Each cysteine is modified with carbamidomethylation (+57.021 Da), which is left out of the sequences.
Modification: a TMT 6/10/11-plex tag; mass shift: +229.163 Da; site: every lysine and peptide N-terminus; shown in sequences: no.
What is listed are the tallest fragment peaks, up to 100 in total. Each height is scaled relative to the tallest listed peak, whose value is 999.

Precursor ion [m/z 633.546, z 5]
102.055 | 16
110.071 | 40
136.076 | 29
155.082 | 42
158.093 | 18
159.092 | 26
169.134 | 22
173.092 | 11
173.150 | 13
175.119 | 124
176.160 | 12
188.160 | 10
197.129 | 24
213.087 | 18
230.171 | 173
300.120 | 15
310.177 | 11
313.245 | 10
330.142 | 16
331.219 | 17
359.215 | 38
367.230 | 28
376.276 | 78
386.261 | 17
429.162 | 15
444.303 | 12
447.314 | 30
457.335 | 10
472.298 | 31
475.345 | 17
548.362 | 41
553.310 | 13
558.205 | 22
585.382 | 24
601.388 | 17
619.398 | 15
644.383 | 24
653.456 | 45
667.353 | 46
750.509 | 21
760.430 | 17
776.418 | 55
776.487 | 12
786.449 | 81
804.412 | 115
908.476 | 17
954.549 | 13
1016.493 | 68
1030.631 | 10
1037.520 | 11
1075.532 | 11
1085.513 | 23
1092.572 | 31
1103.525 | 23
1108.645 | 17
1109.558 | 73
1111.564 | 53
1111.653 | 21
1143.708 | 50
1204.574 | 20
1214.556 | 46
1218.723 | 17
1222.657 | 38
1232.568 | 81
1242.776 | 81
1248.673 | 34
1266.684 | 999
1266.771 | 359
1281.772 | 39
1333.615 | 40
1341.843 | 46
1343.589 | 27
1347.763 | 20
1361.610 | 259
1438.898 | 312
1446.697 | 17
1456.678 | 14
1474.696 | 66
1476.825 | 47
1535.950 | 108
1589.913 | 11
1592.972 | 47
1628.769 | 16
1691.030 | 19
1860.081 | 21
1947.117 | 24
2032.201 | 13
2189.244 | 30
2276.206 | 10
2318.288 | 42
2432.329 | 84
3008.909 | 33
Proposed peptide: HWNHPDSEELPGPPVVKPQSVTVR - 0.99
Modifications: only the fixed ones
Chemical formula: C137[13C]8H225N37[15N]2O40
Theoretical neutral mass: 3162.6980 Da
Explained intensity: 45%
Cleavages seen: 17 of 23
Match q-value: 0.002
Species: Homo sapiens
Neutral mass: 3162.694 Da
Order taken from the database: P5-D6, P18-V23
Assigned peaks:
- 175.12: y1
- 786.45: y7
- 1143.71: y8
- 1242.78: y9
- 1341.84: y10
- 1438.90: y11
- 1535.95: y12
- 1592.97: y13
- 367.23: b1
- 553.31: b2
- 667.35: b3
- 804.41: b4
- 1016.49: b6
- 1103.53: b7
- 1232.57: b8
- 1361.61: b9
- 1474.70: b10
- 1628.77: b12
- 158.09: y1-17
- 1085.51: b7-18
- 1214.56: b8-18
- 1343.59: b9-18
- 1456.68: b10-18
- 776.42: a4
- 1075.53: a7
- 1204.57: a8
- 1333.62: a9
- 1446.70: a10
- 300.12: internal PDS
- 429.16: internal PDSE
- 558.21: internal PDSEE
- 653.46: internal PVVK
- 750.51: internal PPVVK
- 102.06: Imm-E
- 110.07: Imm-H
- 159.09: Imm-W
- 230.17: tag ion

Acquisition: Sample from Homo sapiens. Sample conditions: strain: iPSC line with NKX2-1 GFP and SFTPC tdTomato reporters; material: iPSC-derived alveolar epithelial type 2 cells; genotype: doxycycline-inducible KRAS G12D in AAVS1; extract: whole proteome; tmt mix: doxycycline vs vehicle. The proteins had been digested by trypsin. The instrument in this experiment was Q Exactive HF-X. Fragment peaks have been charge-reduced to 1+ wherever their charge could be determined.